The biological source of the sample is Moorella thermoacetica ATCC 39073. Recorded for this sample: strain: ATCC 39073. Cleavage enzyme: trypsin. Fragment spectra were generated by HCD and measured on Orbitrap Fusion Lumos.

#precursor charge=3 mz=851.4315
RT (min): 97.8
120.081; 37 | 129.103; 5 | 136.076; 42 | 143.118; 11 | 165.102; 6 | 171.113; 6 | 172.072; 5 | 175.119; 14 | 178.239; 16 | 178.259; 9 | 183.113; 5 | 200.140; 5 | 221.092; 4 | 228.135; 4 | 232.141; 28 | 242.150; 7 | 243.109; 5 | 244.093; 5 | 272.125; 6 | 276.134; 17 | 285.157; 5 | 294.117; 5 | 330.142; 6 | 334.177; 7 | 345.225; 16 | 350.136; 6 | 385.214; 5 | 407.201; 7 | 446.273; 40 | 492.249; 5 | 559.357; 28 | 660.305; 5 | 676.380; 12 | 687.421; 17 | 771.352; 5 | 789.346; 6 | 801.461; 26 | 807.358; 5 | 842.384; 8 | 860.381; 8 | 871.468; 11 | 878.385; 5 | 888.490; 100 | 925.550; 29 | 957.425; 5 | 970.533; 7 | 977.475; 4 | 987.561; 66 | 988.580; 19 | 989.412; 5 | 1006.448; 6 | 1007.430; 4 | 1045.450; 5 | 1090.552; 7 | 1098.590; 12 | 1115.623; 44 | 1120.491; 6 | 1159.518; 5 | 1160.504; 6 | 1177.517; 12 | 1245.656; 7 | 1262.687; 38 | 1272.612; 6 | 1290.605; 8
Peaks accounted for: 888.490: y8, 987.561: y9, 1115.623: y10, 136.076: imm. Y, 446.273: y4, 1262.687: y11, 120.081: imm. F, 559.357: y5, 232.141: y2, 801.461: y7, 276.134: int. FQ, 687.421: y6, 345.225: y3, 175.119: y1, 1098.590: y10-17, 1177.517: b12, 143.118: a2, 871.468: y8-17, 1290.605: b13, 860.381: b9-18, 242.150: int. QI, 334.177: b3, 970.533: y9-17, 1245.656: y11-17, 789.346: b8-18, 171.113: b2, 350.136: int. YGE, 330.142: int. SNQ, 1006.448: b10, 200.140: int. NI-28, 172.072: int. GN, 660.305: b7-18, 878.385: b9, 807.358: b8, 244.093: int. GEG, 243.109: int. NQ, 285.157: int. GNI, 228.135: int. NI, 221.092: int. YG
Best match: GLYGEGTEAQGNIFQVSNQITLGR (prob. 99%)
Precursor error: +2.3 ppm
Cleavages seen: 17 of 23
Observed mass: 2551.273 Da
Order taken from the database: G1-L2, G4-E8, G11-N12